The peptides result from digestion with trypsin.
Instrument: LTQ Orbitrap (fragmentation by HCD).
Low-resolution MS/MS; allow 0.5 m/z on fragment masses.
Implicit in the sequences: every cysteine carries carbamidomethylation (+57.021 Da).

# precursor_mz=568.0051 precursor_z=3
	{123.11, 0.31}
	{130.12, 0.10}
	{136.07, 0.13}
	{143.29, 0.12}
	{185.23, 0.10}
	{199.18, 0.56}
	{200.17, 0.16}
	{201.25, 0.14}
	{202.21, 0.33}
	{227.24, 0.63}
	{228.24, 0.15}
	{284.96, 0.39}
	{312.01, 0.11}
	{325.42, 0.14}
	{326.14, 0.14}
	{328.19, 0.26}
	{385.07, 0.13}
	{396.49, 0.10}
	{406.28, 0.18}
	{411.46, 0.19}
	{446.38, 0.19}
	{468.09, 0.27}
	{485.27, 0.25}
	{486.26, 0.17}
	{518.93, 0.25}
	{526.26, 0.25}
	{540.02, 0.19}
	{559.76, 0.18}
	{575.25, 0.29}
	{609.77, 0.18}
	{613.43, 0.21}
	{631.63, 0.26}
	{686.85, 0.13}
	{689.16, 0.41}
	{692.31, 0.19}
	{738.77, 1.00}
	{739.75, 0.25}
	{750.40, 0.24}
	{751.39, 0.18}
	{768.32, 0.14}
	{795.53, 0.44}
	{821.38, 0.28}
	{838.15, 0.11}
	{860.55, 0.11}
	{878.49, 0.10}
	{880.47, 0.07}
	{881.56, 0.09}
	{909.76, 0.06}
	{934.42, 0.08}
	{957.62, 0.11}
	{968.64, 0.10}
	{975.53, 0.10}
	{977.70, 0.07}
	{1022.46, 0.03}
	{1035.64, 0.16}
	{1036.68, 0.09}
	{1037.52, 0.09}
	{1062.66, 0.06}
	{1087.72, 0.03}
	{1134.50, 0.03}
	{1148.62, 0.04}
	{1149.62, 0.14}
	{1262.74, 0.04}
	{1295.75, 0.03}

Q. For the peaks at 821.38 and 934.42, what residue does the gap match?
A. Observed 113.04, residue mass 113.08, matched to leucine or isoleucine (L/I).

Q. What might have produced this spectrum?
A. ILVDLLTLAHLHTSR
Confidence: 0.99

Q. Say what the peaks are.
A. 199.18 a2, 227.24 b2, 326.14 b3, 385.07 b7(2+), 411.46 y7(2+), 468.09 y8(2+) or b9-H2O(2+), 575.25 y10(2+), 613.43 y5, 631.63 y11(2+), 689.16 y12(2+), 738.77 y13(2+), 750.40 y6, 768.32 b7, 821.38 y7, 881.56 b8, 934.42 y8, 1035.64 y9, 1036.68 y9 13C, 1148.62 y10

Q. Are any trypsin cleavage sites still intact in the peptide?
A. None were missed.

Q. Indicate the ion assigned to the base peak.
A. m/z 738.77 is identified as y13(2+), representing the last 13 residues (VDLLTLAHLHTSR), charge 2+.

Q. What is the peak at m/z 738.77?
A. Identity of m/z 738.77: y13(2+) - the last 13 residues (VDLLTLAHLHTSR), charge 2+.

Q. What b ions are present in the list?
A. b2, b3, b7 and b8.